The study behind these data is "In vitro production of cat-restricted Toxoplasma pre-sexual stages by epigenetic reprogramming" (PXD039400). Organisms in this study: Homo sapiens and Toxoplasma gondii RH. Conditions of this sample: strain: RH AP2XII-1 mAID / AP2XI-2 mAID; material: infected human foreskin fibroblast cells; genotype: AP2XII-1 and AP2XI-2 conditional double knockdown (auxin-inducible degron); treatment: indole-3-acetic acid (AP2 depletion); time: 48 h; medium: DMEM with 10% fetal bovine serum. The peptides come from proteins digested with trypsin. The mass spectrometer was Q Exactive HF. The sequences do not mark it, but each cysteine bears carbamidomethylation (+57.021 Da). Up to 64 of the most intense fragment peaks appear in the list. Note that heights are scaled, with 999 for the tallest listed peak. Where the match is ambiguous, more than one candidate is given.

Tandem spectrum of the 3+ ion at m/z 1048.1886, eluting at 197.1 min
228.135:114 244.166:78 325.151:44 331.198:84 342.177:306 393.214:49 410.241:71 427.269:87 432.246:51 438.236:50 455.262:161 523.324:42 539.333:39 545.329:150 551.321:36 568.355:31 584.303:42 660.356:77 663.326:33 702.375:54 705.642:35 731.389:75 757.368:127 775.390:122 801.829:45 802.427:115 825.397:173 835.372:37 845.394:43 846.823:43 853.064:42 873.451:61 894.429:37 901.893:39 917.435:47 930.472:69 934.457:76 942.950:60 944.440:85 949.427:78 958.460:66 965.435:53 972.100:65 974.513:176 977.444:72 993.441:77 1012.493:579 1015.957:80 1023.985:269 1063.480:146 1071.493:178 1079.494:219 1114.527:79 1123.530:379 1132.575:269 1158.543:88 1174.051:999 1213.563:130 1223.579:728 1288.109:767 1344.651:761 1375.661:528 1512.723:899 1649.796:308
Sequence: LNNLLEVTAQYAYHHNESATAAADLTSPK
ID confidence: 99%
Mods: none; Precursor error: +2.3 ppm; Cleavages seen: 20 of 28; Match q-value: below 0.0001; Protein: Heat shock protein 90, putative (BN1205_014980, A0A0F7UMP6); Species: Toxoplasma gondii; Measured neutral mass: 3141.544 Da
Fragment annotation: 228.135 b2, 244.166 y2, 325.151 b3-17, 331.198 y3, 342.177 b3, 427.269 a4, 432.246 y4, 438.236 b4-17, 455.262 b4, 545.329 y5, 551.321 b5-17, 660.356 y6, 731.389 y7, 802.427 y8, 825.397 y16^2+, 934.457 y26^3+, 974.513 y10, 1023.985 y19^2+, 1079.494 y20-17^2+, 1114.527 y21-18^2+, 1123.530 y21^2+, 1132.575 y12, 1174.051 y22^2+, 1223.579 y23^2+, 1288.109 y24^2+, 1344.651 y25^2+, 1375.661 y14, 1512.723 y15, 1649.796 y16